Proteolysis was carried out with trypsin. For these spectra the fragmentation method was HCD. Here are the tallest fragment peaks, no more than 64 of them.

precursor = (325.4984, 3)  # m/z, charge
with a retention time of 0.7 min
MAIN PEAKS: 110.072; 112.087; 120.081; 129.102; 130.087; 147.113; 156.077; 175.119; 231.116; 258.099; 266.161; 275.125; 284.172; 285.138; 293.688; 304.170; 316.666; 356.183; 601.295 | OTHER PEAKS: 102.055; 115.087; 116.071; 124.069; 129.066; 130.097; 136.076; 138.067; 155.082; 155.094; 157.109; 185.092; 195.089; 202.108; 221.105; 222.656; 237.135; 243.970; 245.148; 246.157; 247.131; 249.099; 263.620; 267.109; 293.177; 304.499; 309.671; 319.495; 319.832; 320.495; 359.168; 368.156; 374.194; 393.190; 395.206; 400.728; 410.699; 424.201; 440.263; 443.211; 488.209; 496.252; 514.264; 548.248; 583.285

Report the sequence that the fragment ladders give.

Precursor neutral mass is 973.473 Da (m/z 325.4984, charge state 3+).

y series from the C-terminal end, starting value H2O + H+ (19.018):
y1 147.113: +128.095 = K
y2 284.172: +137.059 = H
y4 514.264: +230.092 = tentatively E + T, or M + V, order unknown
y5 601.295: +87.031 = S
Interval from the last y ion to the full peptide (MH+): 373.19 = an unresolved gap

b ions: N-terminus first, starting mass one proton (1.007):
b2 275.125: +274.118 = a mass that would fit H + H
b3 374.194: +99.069 = V

Combined: [274.118 Da]VS[230.092 Da]HK. These steps give only the mass of each gap.

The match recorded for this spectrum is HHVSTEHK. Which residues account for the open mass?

274.118 Da is HH, whose residues add up to 274.118.
230.092 Da is TE, whose residues add up to 230.090.
Calculated mass 973.473 Da; observed 973.473 Da.

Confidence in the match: 98%
Explained peaks:
  102.06 E immonium
  110.07 H immonium
  129.10 y1-H2O
  130.09 y1-NH3
  138.07 b2^2
  147.11 y1
  231.12 b4^2
  237.14 int(HV)
  247.13 a2
  249.10 int(EH-H2O)
  266.16 y2-H2O
  267.11 int(EH)
  275.13 b2
  284.17 y2
  319.50 precursor-H2O^3
  319.83 precursor-H2O^3 M+1
  356.18 b3-H2O
  368.16 int(TEH)
  374.19 b3
  395.21 y3-H2O
  410.70 y7-NH3^2
  443.21 b4-H2O
  496.25 y4-H2O
  514.26 y4
  583.29 y5-H2O
  601.30 y5